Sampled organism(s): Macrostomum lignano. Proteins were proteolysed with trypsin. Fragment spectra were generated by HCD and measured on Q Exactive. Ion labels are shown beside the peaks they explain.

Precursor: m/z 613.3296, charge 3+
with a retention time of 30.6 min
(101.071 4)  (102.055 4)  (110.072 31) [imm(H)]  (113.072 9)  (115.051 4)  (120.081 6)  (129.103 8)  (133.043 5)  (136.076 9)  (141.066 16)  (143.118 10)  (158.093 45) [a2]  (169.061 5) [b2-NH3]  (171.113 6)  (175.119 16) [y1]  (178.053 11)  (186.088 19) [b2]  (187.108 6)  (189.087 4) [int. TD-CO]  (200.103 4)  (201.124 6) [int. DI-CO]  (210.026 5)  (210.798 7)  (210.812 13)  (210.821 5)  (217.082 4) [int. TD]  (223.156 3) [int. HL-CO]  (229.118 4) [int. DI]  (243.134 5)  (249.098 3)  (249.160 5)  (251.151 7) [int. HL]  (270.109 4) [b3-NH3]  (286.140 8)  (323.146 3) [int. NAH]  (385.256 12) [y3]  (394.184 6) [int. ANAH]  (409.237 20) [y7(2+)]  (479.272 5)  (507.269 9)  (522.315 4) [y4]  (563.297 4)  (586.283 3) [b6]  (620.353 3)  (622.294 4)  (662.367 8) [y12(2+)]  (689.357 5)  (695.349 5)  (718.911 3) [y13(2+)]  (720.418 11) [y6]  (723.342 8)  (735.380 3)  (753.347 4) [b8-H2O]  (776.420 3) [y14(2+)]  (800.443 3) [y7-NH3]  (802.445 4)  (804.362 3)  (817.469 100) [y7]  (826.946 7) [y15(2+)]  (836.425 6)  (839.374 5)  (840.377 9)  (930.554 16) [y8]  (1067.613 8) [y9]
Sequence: NATDIANAHLPPTHPIR [near certain, 99%]
Theoretical neutral mass: 1836.9595 Da
Share of listed intensity explained: 61%
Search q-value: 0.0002
Residues the ladder does not order: N1-A2, N7-A8, P12-T13, P15-I16